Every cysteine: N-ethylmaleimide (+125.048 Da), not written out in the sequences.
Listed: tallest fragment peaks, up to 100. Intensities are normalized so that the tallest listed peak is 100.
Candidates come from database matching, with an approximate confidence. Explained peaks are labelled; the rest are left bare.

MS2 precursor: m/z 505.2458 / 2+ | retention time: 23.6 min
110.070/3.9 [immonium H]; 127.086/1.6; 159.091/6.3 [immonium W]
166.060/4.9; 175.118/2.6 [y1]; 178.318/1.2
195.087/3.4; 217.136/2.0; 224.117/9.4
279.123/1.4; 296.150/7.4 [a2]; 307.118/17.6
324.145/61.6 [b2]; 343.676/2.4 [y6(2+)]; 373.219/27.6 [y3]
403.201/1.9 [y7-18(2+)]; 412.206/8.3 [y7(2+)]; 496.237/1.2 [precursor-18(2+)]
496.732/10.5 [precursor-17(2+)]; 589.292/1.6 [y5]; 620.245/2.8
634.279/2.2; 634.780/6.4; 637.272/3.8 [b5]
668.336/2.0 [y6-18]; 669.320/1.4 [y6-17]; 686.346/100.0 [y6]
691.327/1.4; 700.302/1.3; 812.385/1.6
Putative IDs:
1) WHPTDPTR	confident, 99%
Monoisotopic mass: 1008.4777 Da | Error: -0.7 ppm | Bonds covered: 5 of 7 | Measured neutral mass: 1008.477 Da | Residues the ladder does not order: T4-D5, P6-T7

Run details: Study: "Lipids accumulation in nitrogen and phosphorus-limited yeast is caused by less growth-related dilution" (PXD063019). Species listed for the study: Yarrowia lipolytica and Rhodotorula toruloides. The sample: strain: IFO0880; material: cells; method: label-free data-dependent acquisition, Orbitrap Fusion Lumos. Digestion of the proteins employed trypsin. Peptide fragmentation: HCD.